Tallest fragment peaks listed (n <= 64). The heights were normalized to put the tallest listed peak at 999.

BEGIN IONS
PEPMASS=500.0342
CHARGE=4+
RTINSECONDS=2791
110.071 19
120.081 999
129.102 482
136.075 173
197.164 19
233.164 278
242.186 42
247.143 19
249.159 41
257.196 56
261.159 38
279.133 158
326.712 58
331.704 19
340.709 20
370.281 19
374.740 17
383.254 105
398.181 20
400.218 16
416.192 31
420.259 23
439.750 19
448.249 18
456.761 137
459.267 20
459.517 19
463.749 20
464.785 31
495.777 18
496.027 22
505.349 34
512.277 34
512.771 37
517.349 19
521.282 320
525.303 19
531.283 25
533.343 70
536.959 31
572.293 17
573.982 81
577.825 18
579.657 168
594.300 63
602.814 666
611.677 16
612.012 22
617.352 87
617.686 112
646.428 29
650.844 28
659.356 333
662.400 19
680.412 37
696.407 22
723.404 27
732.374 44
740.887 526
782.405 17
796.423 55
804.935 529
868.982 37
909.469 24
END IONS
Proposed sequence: FLKKYLYEIARRHPY
Confidence in the match: 99%
PTMs: none
Elemental formula: C97H145N25O21
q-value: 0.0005
From protein: Albumin (ALB, P02768)
Residues: 158-172
Measured neutral mass: 1996.108 Da
Fragment ions: y(2) (279.133), y(3) (416.192), y(4) (572.293), y(6)++ (400.218), y(7)++ (456.761), y(8)++ (521.282), y(9)++ (602.814), y(10)++ (659.356), y(11)++ (740.887), y(12)++ (804.935), y(12)+++ (536.959), y(13)++ (868.982), y(13)+++ (579.657), y(14)+++ (617.352), b(2) (261.159), b(4) (517.349), b(5) (680.412), b(5)++ (340.709), y(3)-H2O (398.181), y(6)-NH3 (782.405), y(7)-NH3++ (448.249), y(8)-H2O++ (512.277), y(8)-NH3++ (512.771), y(9)-NH3++ (594.300), y(10)-NH3++ (650.844), y(11)-NH3++ (732.374), y(12)-NH3++ (796.423), b(5)-H2O (662.400), b(5)-H2O++ (331.704), a(2) (233.164), precursor-NH3++++ (495.777), int. LK (242.186), int. KK (257.196), int. LKK (370.281), int. KKY (420.259), int. LKKY (533.343), imm H (110.071), imm F (120.081), imm Y (136.075), precursor-NH3++++ 13C (496.027), y(14)+++ 13C (617.686)

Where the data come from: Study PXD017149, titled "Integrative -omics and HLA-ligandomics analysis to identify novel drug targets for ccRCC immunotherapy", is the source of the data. The specimen is from Homo sapiens. HLA class I (W6/32) and class II (Tü39, L243) peptide complexes immunoaffinity purified from tissue; peptides analysed by reversed-phase nanoLC-MS/MS on LTQ Orbitrap, five technical replicates per sample; Proteome Discoverer search, unspecific cleavage, 5% FDR. Experimental condition: material: tumor tissue; clinical group: clear cell renal cell carcinoma; extract: HLA class II peptides (Tü39 and L243 immunoprecipitation). Data were acquired on peptides that had not been treated with a protease. How were the spectra acquired? On LTQ Orbitrap, using HCD.